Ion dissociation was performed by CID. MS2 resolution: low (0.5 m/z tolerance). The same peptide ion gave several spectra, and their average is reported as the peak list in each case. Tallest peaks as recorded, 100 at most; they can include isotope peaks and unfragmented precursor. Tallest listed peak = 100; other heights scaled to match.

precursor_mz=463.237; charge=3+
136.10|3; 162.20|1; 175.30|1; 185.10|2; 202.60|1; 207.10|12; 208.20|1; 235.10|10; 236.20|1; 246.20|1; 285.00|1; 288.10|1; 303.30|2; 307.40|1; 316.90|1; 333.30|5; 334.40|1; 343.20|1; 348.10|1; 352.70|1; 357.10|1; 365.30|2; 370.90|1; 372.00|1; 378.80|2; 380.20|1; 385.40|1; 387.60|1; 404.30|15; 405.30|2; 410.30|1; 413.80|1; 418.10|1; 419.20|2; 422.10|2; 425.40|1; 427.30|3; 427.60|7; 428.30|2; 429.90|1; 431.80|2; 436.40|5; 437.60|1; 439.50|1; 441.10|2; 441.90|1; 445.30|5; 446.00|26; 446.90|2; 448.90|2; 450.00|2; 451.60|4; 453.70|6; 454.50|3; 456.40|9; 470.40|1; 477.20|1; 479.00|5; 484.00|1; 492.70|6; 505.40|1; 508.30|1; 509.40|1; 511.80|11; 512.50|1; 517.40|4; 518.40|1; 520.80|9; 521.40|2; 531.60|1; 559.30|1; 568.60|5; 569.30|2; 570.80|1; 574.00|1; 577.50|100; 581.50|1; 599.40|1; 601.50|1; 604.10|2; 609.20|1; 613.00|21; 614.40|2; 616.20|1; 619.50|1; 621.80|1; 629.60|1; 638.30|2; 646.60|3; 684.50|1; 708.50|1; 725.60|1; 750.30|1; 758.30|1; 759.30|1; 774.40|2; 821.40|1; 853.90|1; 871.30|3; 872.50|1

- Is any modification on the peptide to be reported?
  No, nothing to report.

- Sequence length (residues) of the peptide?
  Its length is 12 residues.

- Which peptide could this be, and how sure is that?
  YAIEHQEIASAR
Estimated confidence: almost certain
Not ruled out: none

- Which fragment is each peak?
  333.30 y3; 404.30 y4; 517.40 y5; 646.60 y6; 456.40 y8++; 520.80 y9++; 577.50 y10++; 613.00 y11++; 235.10 b2; 871.30 b7; 436.40 b7++; 511.80 y9-H2O++; 427.30 b7-H2O++; 207.10 a2; 405.30 y4 isotope; 518.40 y5 isotope

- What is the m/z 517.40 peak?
  m/z 517.40 represents y5, namely the last 5 residues (IASAR), charge 1+.